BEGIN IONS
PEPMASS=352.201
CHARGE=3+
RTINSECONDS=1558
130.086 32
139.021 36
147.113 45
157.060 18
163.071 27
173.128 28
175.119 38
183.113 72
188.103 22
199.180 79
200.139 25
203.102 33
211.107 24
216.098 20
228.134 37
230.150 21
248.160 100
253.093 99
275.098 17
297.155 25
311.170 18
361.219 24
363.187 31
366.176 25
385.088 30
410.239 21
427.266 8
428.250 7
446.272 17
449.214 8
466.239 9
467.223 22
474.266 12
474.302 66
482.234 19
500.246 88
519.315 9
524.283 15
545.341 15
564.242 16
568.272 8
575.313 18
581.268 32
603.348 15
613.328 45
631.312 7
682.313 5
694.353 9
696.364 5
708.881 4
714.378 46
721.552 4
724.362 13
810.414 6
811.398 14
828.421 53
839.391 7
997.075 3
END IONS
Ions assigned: y1 +K 147.113, y2 +T 248.160, y3 +D 363.187, y4 +H 500.246, y5 +I 613.328, y6 +T 714.378, y7 +N 828.421, y1-NH3 130.086, y2-H2O 230.150, y4-H2O 482.234, y6-H2O 696.364, y7-H2O 810.414, y7-NH3 811.398, a2 199.180, int IHD 366.176, int NTIH 466.239, int TIHD 467.223
Hits:
* IINTIHDTK | firm
Modified residues: none
Monoisotopic mass: 1053.5819 Da
Bonds covered: 7 of 8
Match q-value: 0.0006
From protein: Nuclear mitotic apparatus protein 1 (Numa1, E9Q7G0)
Position in protein: 39-47
Neutral mass: 1053.581 Da
Residues the ladder does not order: none

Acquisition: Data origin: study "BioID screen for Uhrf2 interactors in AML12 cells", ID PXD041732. Source organism: Mus musculus. The study asks which proteins interact with the ubiquitin ligase Uhrf2 in hepatocytes, since Uhrf2 regulates liver regeneration. AML12 cells with doxycycline-inducible Uhrf2-BioID were biotin-labelled, some also treated with the proteasome inhibitor MG-132, and biotinylated proteins were pulled down with streptavidin for mass spectrometry. Recorded for this sample: strain: AML12; material: hepatocyte cell line cells; genotype: doxycycline-inducible Uhrf2-BioID; treatment: doxycycline + MG-132; dose: doxycycline 10 ug/ml, MG-132 5 uM; medium: DMEM, 10% FBS, 1% penicillin/streptomycin, 50 uM biotin; extract: streptavidin pull-down of biotinylated proteins. Protease for the digest: trypsin. Data acquired on Q Exactive HF.